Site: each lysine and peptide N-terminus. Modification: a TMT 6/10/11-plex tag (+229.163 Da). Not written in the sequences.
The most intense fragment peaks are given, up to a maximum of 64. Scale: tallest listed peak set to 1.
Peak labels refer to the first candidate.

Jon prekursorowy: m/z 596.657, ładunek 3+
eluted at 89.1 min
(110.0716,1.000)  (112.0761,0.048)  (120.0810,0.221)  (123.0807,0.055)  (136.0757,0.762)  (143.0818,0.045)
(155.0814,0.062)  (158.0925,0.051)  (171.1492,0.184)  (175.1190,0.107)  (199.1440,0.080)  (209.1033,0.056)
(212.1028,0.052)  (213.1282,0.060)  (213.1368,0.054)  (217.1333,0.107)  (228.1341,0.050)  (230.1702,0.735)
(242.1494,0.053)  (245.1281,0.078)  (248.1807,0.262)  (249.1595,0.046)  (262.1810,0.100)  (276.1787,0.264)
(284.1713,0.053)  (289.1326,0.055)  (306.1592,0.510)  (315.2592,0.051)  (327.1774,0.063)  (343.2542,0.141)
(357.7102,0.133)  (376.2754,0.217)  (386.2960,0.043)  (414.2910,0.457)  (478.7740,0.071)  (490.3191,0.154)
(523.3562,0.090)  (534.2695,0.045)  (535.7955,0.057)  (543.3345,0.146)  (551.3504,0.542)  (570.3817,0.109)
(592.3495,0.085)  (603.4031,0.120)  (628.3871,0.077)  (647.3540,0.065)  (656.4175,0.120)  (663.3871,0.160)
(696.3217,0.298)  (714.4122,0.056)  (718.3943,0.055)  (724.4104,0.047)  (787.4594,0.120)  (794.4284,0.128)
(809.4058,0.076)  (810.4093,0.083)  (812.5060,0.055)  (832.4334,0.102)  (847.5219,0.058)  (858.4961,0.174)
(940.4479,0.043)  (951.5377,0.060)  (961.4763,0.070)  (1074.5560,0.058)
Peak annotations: {"y1 +R": 175.1190, "y2 +M": 306.1592, "y4 +LD": 534.2695, "y5 +L": 647.3540, "y6 +A": 718.3943, "y7 +N": 832.4334, "y8 +E": 961.4763, "y9 +L": 1074.5560, "b1 +L": 343.2542, "b2 +A": 414.2910, "b3 +H": 551.3504, "b3²⁺": 276.1787, "b4 +Y": 714.4122, "b4²⁺": 357.7102, "b6²⁺ +LE": 478.7740, "b7²⁺ +N": 535.7955, "y1-NH3": 158.0925, "y2-NH3": 289.1326, "a1": 315.2592, "a2": 386.2960, "a3": 523.3562, "int AH": 209.1033, "imm H": 110.0716, "imm Y": 136.0757, "cleaved tag": 230.1702}
Match: LAHYLENALLDMR 0.99
Modifications: only the fixed ones; Matched intensity: 58%; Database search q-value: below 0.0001; From protein: Carnitine O-acetyltransferase (CRAT, A0A3Q2I4W3); Residues: 613-625; Protein's organism: Equus caballus

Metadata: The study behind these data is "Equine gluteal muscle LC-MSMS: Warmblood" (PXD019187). The biological material was derived from Equus caballus. Enzyme: trypsin. The spectra were recorded on Q Exactive HF.